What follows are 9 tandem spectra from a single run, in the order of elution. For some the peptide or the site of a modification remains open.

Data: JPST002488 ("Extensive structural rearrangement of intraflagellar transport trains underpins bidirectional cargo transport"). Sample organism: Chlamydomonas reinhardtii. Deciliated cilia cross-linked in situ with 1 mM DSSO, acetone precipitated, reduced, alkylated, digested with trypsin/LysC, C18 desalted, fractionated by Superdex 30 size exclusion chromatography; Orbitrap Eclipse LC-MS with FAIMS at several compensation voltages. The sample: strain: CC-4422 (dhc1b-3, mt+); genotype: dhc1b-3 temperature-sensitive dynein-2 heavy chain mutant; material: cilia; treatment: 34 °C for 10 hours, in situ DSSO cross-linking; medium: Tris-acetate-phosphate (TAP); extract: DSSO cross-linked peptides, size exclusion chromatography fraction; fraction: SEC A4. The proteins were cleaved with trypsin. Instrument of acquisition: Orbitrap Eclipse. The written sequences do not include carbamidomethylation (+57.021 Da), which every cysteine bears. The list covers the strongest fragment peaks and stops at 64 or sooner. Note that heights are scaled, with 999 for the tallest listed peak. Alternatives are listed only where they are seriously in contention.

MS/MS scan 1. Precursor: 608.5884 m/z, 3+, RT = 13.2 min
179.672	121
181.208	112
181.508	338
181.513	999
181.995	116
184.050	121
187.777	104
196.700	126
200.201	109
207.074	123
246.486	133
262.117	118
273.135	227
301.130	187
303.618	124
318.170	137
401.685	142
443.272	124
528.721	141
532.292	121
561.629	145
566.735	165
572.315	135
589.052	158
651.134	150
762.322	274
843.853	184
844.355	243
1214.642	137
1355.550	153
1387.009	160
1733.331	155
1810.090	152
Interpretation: LGGGGGDSQDEDGDM[+15.9949]GKGR [long shot, 30%]; other [likely, 70%]
Assignments: 844.36: b_10

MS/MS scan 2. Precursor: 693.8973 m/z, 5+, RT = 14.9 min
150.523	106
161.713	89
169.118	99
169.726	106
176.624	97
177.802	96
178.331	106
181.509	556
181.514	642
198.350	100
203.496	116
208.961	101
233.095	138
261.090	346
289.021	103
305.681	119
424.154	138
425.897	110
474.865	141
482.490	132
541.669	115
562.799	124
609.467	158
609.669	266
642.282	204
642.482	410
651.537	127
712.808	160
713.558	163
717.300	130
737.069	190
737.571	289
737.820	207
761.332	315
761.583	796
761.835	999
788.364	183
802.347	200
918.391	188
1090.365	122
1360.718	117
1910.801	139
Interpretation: MEYPPPPM[+15.9949]GEDDEEEKPGDKFEGTM[+15.9949]EHGVR [toss-up, 60%]; other [toss-up, 40%]
Assignments: 261.09: b_2; 788.36: y_14++; 233.10: a_2; 424.15: b_3

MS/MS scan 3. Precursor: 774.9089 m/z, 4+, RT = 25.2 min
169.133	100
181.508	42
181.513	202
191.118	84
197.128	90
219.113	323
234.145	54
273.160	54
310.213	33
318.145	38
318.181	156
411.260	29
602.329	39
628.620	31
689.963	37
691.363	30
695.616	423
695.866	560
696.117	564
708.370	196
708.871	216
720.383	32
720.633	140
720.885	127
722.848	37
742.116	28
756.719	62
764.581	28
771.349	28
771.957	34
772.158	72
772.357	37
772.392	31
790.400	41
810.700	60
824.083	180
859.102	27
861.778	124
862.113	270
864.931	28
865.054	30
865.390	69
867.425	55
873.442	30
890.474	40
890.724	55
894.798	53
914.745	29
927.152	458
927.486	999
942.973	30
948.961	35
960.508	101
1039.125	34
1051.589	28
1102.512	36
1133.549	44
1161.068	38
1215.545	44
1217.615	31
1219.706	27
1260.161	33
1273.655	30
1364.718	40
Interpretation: FAVPVITTTRQPGPTDPDQAREGMAIISK [very likely, 90%]
Assignments: 927.49: y_26+++ iso1; 696.12: y_26++++ iso2; 695.87: y_26++++ iso1; 927.15: y_26+++; 695.62: y_26++++; 219.11: b_2; 862.11: y_24+++ iso1; 708.87: y_13++ iso1; 708.37: y_13++; 824.08: y_23+++; 318.18: b_3; 861.78: y_24+++; 191.12: a_2; 756.72: y_21+++; 234.15: y_2; 894.80: y_25+++; 790.40: y_22+++; 602.33: y_11++; 310.21: internal PVI; 720.38: y_27++++; 411.26: internal PVIT; 864.93: y_16++

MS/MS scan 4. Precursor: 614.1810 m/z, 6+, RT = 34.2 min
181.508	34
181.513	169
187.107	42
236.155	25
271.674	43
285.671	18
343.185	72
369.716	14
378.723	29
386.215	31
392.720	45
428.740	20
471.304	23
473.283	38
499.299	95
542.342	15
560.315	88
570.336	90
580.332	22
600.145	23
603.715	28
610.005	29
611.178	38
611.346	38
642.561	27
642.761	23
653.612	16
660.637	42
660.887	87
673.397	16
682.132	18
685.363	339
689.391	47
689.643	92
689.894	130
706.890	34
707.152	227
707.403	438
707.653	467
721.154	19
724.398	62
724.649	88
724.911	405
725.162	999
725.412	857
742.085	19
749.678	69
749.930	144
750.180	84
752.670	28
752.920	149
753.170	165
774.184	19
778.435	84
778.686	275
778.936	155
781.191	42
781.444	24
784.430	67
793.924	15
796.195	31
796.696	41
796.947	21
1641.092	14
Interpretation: TRGALADVAADVAARPPRVPGLSRPDAAAALLSGQLR [toss-up, 60%]; other [toss-up, 40%]
Assignments: 685.36: b_7; 499.30: b_5; 570.34: b_6; 560.32: y_5; 343.19: b_7++; 784.43: b_8; 392.72: b_8++; 611.35: prec-NH3^6; 611.18: prec-H2O^6; 473.28: y_4; 386.22: b_4; 471.30: a_5; 285.67: b_6++; 673.40: y_6; 542.34: a_6

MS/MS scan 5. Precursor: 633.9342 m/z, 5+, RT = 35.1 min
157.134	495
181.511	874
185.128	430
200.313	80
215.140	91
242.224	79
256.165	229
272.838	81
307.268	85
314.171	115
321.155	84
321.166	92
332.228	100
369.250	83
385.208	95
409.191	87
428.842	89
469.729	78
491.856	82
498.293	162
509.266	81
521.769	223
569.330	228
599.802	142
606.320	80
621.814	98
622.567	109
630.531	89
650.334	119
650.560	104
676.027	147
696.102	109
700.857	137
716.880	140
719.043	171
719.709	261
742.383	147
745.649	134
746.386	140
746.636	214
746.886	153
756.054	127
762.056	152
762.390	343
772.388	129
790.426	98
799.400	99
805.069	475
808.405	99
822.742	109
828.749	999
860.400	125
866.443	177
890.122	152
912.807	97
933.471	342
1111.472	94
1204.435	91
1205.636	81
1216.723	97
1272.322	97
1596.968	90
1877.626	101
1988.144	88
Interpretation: IAALEAQLAKAGKPADPRTSSSSGMAPEPSAR [toss-up, 45%]; other [toss-up, 55%]
Assignments: 157.13: a_2; 185.13: b_2; 762.39: y_23+++; 256.17: b_3; 569.33: b_6; 866.44: y_26+++; 498.29: b_5; 890.12: y_27+++; 314.17: internal ALE; 912.81: b_28+++; 385.21: internal AALE; 630.53: prec-NH3^5; 369.25: b_4

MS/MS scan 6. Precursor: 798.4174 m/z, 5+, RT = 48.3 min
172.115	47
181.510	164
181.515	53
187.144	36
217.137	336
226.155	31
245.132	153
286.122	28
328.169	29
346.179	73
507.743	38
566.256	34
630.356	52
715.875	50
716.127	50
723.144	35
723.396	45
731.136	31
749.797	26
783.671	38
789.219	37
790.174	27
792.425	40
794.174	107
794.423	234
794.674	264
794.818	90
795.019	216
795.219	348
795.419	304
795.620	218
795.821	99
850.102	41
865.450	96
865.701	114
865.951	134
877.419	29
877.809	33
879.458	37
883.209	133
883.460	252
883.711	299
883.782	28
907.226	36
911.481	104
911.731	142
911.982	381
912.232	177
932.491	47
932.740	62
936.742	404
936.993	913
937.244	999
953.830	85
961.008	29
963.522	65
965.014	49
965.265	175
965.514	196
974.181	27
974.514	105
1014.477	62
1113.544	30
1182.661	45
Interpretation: MLTLASNERIPLTPSMRLLLEINHMVHCSPATVSR [very likely, 90%]
Assignments: 795.22: prec-NH3^5 iso1; 217.14: a_2; 795.42: prec-NH3^5 iso2; 795.62: prec-NH3^5 iso3; 795.02: prec-NH3^5; 245.13: b_2; 794.82: prec-H2O^5; 953.83: y_25+++; 346.18: b_3; 1014.48: y_9; 630.36: y_6; 850.10: y_22+++; 507.74: y_9++; 1113.54: y_10; 328.17: b_3-H2O; 877.42: y_8; 883.78: y_23+++

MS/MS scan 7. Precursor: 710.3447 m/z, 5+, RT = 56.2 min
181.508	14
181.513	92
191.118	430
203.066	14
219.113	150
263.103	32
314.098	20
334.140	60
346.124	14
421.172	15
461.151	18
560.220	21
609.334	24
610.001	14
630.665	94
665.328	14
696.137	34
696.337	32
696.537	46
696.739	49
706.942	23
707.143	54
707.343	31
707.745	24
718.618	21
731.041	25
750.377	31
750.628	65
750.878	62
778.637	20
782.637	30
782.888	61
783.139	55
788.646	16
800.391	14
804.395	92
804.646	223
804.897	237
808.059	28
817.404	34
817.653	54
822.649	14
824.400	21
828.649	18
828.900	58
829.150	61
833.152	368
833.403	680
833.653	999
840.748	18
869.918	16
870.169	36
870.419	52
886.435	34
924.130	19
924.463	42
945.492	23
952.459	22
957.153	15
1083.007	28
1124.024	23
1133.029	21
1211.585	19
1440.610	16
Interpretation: AFDSEEVIHVDDSVDPIRDLETIQM[+15.9949]ELCKK [very likely, 90%]
Assignments: 191.12: a_2; 219.11: b_2; 630.67: y_15+++; 334.14: b_3; 707.14: prec-NH3^5 iso1; 696.74: y_29^5 iso3; 696.54: y_29^5 iso2; 924.46: y_23+++ iso1; 886.44: y_22+++; 696.14: y_29^5; 696.34: y_29^5 iso1; 707.34: prec-NH3^5 iso2; 731.04: y_18+++; 945.49: y_15++; 706.94: prec-NH3^5; 952.46: y_7; 824.40: y_6; 924.13: y_23+++; 840.75: y_21+++; 957.15: y_24+++; 421.17: b_4

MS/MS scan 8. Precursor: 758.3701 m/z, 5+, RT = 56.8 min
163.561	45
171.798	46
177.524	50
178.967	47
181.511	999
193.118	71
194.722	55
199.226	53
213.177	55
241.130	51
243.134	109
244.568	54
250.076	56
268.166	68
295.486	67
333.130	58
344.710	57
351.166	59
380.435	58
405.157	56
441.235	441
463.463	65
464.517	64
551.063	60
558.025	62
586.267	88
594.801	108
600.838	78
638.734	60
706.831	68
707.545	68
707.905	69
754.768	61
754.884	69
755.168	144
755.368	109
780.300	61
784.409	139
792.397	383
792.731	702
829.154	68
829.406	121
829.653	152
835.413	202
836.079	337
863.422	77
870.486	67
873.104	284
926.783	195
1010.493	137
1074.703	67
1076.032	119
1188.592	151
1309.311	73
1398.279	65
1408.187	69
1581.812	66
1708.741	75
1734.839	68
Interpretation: no confident match

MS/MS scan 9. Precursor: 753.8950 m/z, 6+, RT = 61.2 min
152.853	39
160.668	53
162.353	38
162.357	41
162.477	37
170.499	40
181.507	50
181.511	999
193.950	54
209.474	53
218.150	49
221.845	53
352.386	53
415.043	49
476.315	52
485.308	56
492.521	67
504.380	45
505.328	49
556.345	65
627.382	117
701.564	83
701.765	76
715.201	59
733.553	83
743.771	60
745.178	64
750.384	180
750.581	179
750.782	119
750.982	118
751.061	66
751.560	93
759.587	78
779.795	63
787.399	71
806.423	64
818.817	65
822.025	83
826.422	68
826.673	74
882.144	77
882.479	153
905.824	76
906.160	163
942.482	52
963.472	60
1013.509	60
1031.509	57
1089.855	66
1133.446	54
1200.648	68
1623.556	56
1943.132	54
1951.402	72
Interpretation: no peptide assigned